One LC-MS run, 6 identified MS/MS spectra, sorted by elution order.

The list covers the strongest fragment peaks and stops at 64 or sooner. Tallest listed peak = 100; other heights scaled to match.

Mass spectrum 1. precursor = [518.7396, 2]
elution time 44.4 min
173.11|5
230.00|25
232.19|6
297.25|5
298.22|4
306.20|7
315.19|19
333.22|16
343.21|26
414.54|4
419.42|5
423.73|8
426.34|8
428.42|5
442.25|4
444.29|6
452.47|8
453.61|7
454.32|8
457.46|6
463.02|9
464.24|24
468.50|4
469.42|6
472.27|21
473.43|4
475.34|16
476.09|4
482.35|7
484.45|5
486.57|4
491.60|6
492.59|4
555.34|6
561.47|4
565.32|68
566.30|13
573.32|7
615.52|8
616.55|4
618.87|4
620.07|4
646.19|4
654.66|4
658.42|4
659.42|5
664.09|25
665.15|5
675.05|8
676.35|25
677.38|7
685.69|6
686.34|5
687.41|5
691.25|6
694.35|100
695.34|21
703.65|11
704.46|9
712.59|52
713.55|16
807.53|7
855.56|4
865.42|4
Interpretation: DGGLETMTGR, probability 0.99
Mass error: -0.8 ppm | Stretches of unproven order: D1-G2, G9-R10
Ion assignments:
173.11|5 (b2)
230.00|25 (b3)
232.19|6 (y2)
297.25|5 (?)
298.22|4 (?)
306.20|7 (?)
315.19|19 (a4 or y3-18)
333.22|16 (y3)
343.21|26 (b4)
414.54|4 (?)
419.42|5 (?)
423.73|8 (?)
426.34|8 (?)
428.42|5 (?)
442.25|4 (?)
444.29|6 (a5)
452.47|8 (y9-18^2+)
453.61|7 (?)
454.32|8 (b5-18)
457.46|6 (?)
463.02|9 (?)
464.24|24 (y4)
468.50|4 (?)
469.42|6 (?)
472.27|21 (b5)
473.43|4 (b5 iso1)
475.34|16 (?)
476.09|4 (?)
482.35|7 (?)
484.45|5 (?)
486.57|4 (?)
491.60|6 (?)
492.59|4 (?)
555.34|6 (b6-18)
561.47|4 (?)
565.32|68 (y5)
566.30|13 (y5 iso1)
573.32|7 (b6)
615.52|8 (?)
616.55|4 (?)
618.87|4 (?)
620.07|4 (?)
646.19|4 (?)
654.66|4 (?)
658.42|4 (?)
659.42|5 (?)
664.09|25 (?)
665.15|5 (?)
675.05|8 (?)
676.35|25 (y6-18 or a7)
677.38|7 (?)
685.69|6 (?)
686.34|5 (b7-18)
687.41|5 (?)
691.25|6 (?)
694.35|100 (y6)
695.34|21 (y6 iso1)
703.65|11 (?)
704.46|9 (?)
712.59|52 (?)
713.55|16 (?)
807.53|7 (y7)
855.56|4 (?)
865.42|4 (?)

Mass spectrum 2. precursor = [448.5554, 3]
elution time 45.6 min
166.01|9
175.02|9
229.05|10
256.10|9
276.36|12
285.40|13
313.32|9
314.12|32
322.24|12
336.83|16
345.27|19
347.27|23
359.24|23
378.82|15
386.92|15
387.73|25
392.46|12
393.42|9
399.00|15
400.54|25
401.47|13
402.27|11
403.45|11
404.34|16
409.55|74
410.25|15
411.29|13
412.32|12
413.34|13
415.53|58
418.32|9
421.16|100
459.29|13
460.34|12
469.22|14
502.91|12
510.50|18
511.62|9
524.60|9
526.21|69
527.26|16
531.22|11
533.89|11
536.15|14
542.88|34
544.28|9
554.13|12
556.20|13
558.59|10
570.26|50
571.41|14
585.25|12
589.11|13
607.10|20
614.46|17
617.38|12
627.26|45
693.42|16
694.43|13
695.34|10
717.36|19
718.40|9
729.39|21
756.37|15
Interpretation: RVGEQFTGM(ox)FR, probability 0.99
Mass error: -0.6 ppm | Stretches of unproven order: R1-V2, E4-Q5
Ion assignments:
166.01|9 (?)
175.02|9 (y1)
229.05|10 (?)
256.10|9 (b2)
276.36|12 (?)
285.40|13 (?)
313.32|9 (b3)
314.12|32 (y5^2+)
322.24|12 (y2)
336.83|16 (?)
345.27|19 (?)
347.27|23 (?)
359.24|23 (b6^2+)
378.82|15 (?)
386.92|15 (?)
387.73|25 (y6^2+)
392.46|12 (?)
393.42|9 (?)
399.00|15 (?)
400.54|25 (?)
401.47|13 (?)
402.27|11 (?)
403.45|11 (?)
404.34|16 (?)
409.55|74 (b7^2+)
410.25|15 (?)
411.29|13 (?)
412.32|12 (?)
413.34|13 (?)
415.53|58 (?)
418.32|9 (?)
421.16|100 (?)
459.29|13 (?)
460.34|12 (?)
469.22|14 (y3)
502.91|12 (?)
510.50|18 (?)
511.62|9 (?)
524.60|9 (?)
526.21|69 (y4)
527.26|16 (y4 iso1)
531.22|11 (?)
533.89|11 (?)
536.15|14 (?)
542.88|34 (?)
544.28|9 (?)
554.13|12 (?)
556.20|13 (?)
558.59|10 (?)
570.26|50 (b5)
571.41|14 (b5 iso1)
585.25|12 (b10^2+ or y10-18^2+)
589.11|13 (?)
607.10|20 (?)
614.46|17 (?)
617.38|12 (?)
627.26|45 (y5)
693.42|16 (?)
694.43|13 (?)
695.34|10 (?)
717.36|19 (b6)
718.40|9 (b6 iso1)
729.39|21 (?)
756.37|15 (?)

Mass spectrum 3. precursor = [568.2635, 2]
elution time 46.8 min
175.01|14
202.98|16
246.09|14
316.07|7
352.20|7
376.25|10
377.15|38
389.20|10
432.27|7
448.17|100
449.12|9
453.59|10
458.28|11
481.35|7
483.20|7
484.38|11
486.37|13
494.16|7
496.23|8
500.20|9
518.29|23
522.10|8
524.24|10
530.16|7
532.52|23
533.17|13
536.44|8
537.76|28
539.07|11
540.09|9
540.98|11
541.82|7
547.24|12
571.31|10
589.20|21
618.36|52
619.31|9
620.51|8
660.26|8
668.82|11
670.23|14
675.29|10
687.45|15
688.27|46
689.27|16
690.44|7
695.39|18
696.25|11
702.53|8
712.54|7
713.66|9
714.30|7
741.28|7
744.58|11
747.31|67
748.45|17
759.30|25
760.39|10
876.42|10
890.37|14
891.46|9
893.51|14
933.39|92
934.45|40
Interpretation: AMGEEAVAMAR, probability 0.99
Mass error: -3.3 ppm | Stretches of unproven order: A1-M2, A10-R11
Ion assignments:
175.01|14 (a2 or y1)
202.98|16 (b2)
246.09|14 (y2)
316.07|7 (?)
352.20|7 (?)
376.25|10 (?)
377.15|38 (y3)
389.20|10 (b4)
432.27|7 (?)
448.17|100 (y4)
449.12|9 (y4 iso1)
453.59|10 (?)
458.28|11 (?)
481.35|7 (?)
483.20|7 (?)
484.38|11 (?)
486.37|13 (?)
494.16|7 (?)
496.23|8 (?)
500.20|9 (b5-18)
518.29|23 (b5)
522.10|8 (?)
524.24|10 (?)
530.16|7 (y5-17)
532.52|23 (?)
533.17|13 (?)
536.44|8 (?)
537.76|28 (?)
539.07|11 (?)
540.09|9 (?)
540.98|11 (?)
541.82|7 (?)
547.24|12 (y5)
571.31|10 (?)
589.20|21 (b6)
618.36|52 (y6)
619.31|9 (y6 iso1)
620.51|8 (?)
660.26|8 (a7)
668.82|11 (?)
670.23|14 (b7-18)
675.29|10 (?)
687.45|15 (?)
688.27|46 (b7)
689.27|16 (b7 iso1)
690.44|7 (?)
695.39|18 (?)
696.25|11 (?)
702.53|8 (?)
712.54|7 (?)
713.66|9 (?)
714.30|7 (?)
741.28|7 (b8-18)
744.58|11 (?)
747.31|67 (y7)
748.45|17 (y7 iso1)
759.30|25 (b8)
760.39|10 (b8 iso1)
876.42|10 (y8)
890.37|14 (b9)
891.46|9 (b9 iso1)
893.51|14 (?)
933.39|92 (y9)
934.45|40 (y9 iso1)

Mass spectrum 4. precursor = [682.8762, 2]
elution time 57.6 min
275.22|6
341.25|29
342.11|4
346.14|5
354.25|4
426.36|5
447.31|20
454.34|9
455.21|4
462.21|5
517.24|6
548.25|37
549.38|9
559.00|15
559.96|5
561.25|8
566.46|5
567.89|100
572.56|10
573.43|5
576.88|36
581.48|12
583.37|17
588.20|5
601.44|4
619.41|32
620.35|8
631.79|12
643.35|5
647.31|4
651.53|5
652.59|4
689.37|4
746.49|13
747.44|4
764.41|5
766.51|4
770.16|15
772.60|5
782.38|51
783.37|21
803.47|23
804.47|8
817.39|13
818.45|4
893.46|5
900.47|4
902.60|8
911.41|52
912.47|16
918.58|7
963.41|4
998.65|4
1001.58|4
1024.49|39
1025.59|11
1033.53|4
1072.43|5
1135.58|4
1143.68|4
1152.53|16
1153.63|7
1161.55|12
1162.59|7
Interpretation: LVQIEYATTAAGK, probability 0.99
Mass error: +2.3 ppm | Stretches of unproven order: L1-V2, G12-K13
Ion assignments:
275.22|6 (y3)
341.25|29 (b3)
342.11|4 (?)
346.14|5 (y4)
354.25|4 (?)
426.36|5 (a4)
447.31|20 (y5)
454.34|9 (b4)
455.21|4 (?)
462.21|5 (?)
517.24|6 (?)
548.25|37 (y6)
549.38|9 (y6 iso1)
559.00|15 (?)
559.96|5 (?)
561.25|8 (?)
566.46|5 (?)
567.89|100 (y11-18^2+)
572.56|10 (?)
573.43|5 (?)
576.88|36 (y11^2+)
581.48|12 (?)
583.37|17 (b5)
588.20|5 (?)
601.44|4 (?)
619.41|32 (y7)
620.35|8 (y7 iso1)
631.79|12 (?)
643.35|5 (?)
647.31|4 (?)
651.53|5 (?)
652.59|4 (?)
689.37|4 (?)
746.49|13 (b6)
747.44|4 (b6 iso1)
764.41|5 (y8-18)
766.51|4 (?)
770.16|15 (?)
772.60|5 (?)
782.38|51 (y8)
783.37|21 (y8 iso1)
803.47|23 (?)
804.47|8 (?)
817.39|13 (b7)
818.45|4 (b7 iso1)
893.46|5 (y9-18)
900.47|4 (b8-18)
902.60|8 (?)
911.41|52 (y9)
912.47|16 (y9 iso1)
918.58|7 (b8)
963.41|4 (?)
998.65|4 (?)
1001.58|4 (b9-18)
1024.49|39 (y10)
1025.59|11 (y10 iso1)
1033.53|4 (?)
1072.43|5 (?)
1135.58|4 (y11-17)
1143.68|4 (b11-18)
1152.53|16 (y11)
1153.63|7 (y11 iso1)
1161.55|12 (b11)
1162.59|7 (b11 iso1)

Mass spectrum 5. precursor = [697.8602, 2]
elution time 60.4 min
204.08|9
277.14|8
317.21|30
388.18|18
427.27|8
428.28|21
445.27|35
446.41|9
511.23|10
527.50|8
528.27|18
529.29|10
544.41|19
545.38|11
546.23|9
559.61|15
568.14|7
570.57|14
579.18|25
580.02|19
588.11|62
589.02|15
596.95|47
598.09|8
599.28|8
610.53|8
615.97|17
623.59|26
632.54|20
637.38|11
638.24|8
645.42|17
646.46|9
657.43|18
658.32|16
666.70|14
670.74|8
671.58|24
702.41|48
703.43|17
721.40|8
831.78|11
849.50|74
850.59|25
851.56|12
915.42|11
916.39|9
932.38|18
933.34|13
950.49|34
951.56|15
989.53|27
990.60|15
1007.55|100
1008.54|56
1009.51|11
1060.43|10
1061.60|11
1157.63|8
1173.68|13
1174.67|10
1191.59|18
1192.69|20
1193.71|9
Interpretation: MAGQGTFGTVQLGK, probability 0.99
Mass error: +2.5 ppm | Stretches of unproven order: G13-K14
Ion assignments:
204.08|9 (y2)
277.14|8 (?)
317.21|30 (y3)
388.18|18 (b4)
427.27|8 (y4-18 or b5-18)
428.28|21 (y4-17 or b5-17)
445.27|35 (y4)
446.41|9 (y4 iso1)
511.23|10 (?)
527.50|8 (?)
528.27|18 (b6-18)
529.29|10 (?)
544.41|19 (y5)
545.38|11 (?)
546.23|9 (b6)
559.61|15 (?)
568.14|7 (y11^2+)
570.57|14 (?)
579.18|25 (?)
580.02|19 (?)
588.11|62 (?)
589.02|15 (?)
596.95|47 (y12^2+)
598.09|8 (?)
599.28|8 (?)
610.53|8 (?)
615.97|17 (?)
623.59|26 (?)
632.54|20 (y13^2+)
637.38|11 (?)
638.24|8 (?)
645.42|17 (y6)
646.46|9 (y6 iso1)
657.43|18 (?)
658.32|16 (?)
666.70|14 (?)
670.74|8 (?)
671.58|24 (?)
702.41|48 (y7)
703.43|17 (y7 iso1)
721.40|8 (?)
831.78|11 (?)
849.50|74 (y8)
850.59|25 (y8 iso1)
851.56|12 (?)
915.42|11 (?)
916.39|9 (?)
932.38|18 (b10-18)
933.34|13 (b10-18 iso1)
950.49|34 (y9)
951.56|15 (y9 iso1)
989.53|27 (y10-18)
990.60|15 (y10-18 iso1)
1007.55|100 (y10)
1008.54|56 (y10 iso1)
1009.51|11 (?)
1060.43|10 (b11-18)
1061.60|11 (?)
1157.63|8 (?)
1173.68|13 (b12-18)
1174.67|10 (?)
1191.59|18 (b12)
1192.69|20 (y12)
1193.71|9 (y12 iso1)

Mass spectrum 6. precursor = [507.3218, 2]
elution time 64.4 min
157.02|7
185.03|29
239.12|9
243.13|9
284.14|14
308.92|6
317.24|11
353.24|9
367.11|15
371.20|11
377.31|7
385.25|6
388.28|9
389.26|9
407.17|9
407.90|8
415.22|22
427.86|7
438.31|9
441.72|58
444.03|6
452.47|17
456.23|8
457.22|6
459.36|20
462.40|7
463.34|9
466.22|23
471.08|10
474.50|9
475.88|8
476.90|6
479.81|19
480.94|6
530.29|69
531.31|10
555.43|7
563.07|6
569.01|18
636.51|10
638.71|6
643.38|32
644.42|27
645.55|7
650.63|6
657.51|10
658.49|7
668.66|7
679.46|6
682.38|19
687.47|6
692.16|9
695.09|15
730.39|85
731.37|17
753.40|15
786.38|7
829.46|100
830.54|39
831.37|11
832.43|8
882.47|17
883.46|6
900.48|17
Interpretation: IAVSIAAAGLK, probability 0.99
Mass error: +1.0 ppm | Stretches of unproven order: G9-K11
Ion assignments:
157.02|7 (a2)
185.03|29 (b2)
239.12|9 (?)
243.13|9 (y2-17)
284.14|14 (b3)
308.92|6 (?)
317.24|11 (y3)
353.24|9 (b4-18)
367.11|15 (?)
371.20|11 (b4)
377.31|7 (?)
385.25|6 (?)
388.28|9 (y4)
389.26|9 (?)
407.17|9 (?)
407.90|8 (?)
415.22|22 (y9^2+)
427.86|7 (?)
438.31|9 (?)
441.72|58 (y10-18^2+)
444.03|6 (?)
452.47|17 (?)
456.23|8 (a5)
457.22|6 (?)
459.36|20 (y5)
462.40|7 (?)
463.34|9 (?)
466.22|23 (b5-18)
471.08|10 (?)
474.50|9 (?)
475.88|8 (?)
476.90|6 (?)
479.81|19 (?)
480.94|6 (?)
530.29|69 (y6)
531.31|10 (y6 iso1)
555.43|7 (b6)
563.07|6 (?)
569.01|18 (?)
636.51|10 (?)
638.71|6 (?)
643.38|32 (y7)
644.42|27 (?)
645.55|7 (?)
650.63|6 (?)
657.51|10 (?)
658.49|7 (?)
668.66|7 (?)
679.46|6 (b8-18)
682.38|19 (?)
687.47|6 (?)
692.16|9 (?)
695.09|15 (?)
730.39|85 (y8)
731.37|17 (y8 iso1)
753.40|15 (?)
786.38|7 (?)
829.46|100 (y9)
830.54|39 (y9 iso1)
831.37|11 (?)
832.43|8 (?)
882.47|17 (y10-18)
883.46|6 (?)
900.48|17 (y10)

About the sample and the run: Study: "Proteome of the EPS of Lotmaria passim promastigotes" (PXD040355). The study characterises the protein composition of extracellular polymeric substances (EPS) with extracellular vesicles secreted by promastigotes of the honeybee trypanosomatid parasite Lotmaria passim. EPS from late-log cultures was collected by ultracentrifugation and profiled by LC-MS/MS, and the protein list was compared with published vesicle proteomes of other trypanosomatids. Sample details: organism: Lotmaria passim; material: extracellular polymeric substances with extracellular vesicles from promastigotes; time: late-log phase; extract: 100,000 x g ultracentrifugation pellet, in-gel trypsin digest. The proteins had been digested by trypsin. Mass spectrometer LTQ Orbitrap Velos, fragmentation CID. Expect fragment mass errors of up to 0.5 m/z.